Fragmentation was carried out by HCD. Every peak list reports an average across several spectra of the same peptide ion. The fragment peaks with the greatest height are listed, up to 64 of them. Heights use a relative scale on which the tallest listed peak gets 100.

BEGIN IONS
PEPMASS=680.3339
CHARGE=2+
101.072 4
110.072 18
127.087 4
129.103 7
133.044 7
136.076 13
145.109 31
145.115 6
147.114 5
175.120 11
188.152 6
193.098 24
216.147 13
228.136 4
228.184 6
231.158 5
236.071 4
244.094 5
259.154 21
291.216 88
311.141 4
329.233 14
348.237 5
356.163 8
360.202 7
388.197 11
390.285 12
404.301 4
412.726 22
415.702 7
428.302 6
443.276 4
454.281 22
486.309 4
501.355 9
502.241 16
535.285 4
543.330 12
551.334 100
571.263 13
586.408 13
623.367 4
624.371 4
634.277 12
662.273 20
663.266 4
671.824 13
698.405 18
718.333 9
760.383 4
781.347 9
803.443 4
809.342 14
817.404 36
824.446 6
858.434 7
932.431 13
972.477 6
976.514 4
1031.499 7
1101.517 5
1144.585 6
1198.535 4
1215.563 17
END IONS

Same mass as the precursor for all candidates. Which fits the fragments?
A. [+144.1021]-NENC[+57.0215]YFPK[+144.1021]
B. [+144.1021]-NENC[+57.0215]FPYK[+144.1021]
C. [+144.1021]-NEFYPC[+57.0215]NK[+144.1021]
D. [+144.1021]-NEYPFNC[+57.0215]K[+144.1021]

B, i.e. [+144.1021]-NENC[+57.0215]FPYK[+144.1021]. b and y ion matches: 9 for A, 12 for B, 5 for C and 5 for D.

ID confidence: confident
Assignments:
133.044	Imm-C(cam)
136.076	Imm-Y
145.109	tag ion
231.158	a1
244.094	int EN
259.154	b1
291.216	y1
360.202	a2
388.197	b2
454.281	y2
502.241	b3
551.334	y3
634.277	a4
662.273	b4
663.266	b4 isotope
671.824	precursor-NH3++
698.405	y4
781.347	a5
809.342	b5
858.434	y5
972.477	y6
1101.517	y7